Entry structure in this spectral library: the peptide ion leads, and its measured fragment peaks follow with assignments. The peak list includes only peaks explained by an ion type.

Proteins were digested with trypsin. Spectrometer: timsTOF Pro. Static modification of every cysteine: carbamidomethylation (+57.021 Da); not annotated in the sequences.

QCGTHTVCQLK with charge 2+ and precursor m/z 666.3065
- 261.096|10 "a2+"
- 289.095|19 "b2+"
- 334.127|8 "b6-H2O++"
- 402.173|6 "internal CQL"
- 430.131|5 "b4-NH3+"
- 472.680|6 "b8++"
- 528.206|6 "b9-NH3++"
- 548.278|21 "y4+"
- 567.188|8 "b5-NH3+"
- 584.228|5 "b5+"
- 584.250|14 "b10-H2O++"
- 602.286|6 "y10++"
- 647.345|12 "y5+"
- 657.298|38 "precursor-H2O++"
- 657.799|100 "precursor-NH3++"
- 668.252|6 "b6-NH3+"
- 685.267|5 "b6+"
- 748.390|8 "y6+"
- 766.311|6 "b7-H2O+"
- 767.302|12 "b7-NH3+"
- 885.446|19 "y7+"
- 927.334|17 "b8-NH3+"
- 944.345|6 "b8+"
- 1043.527|6 "y9+"
- 1055.414|7 "b9-NH3+"
- 1167.475|5 "b10-H2O+"
Certainty: confident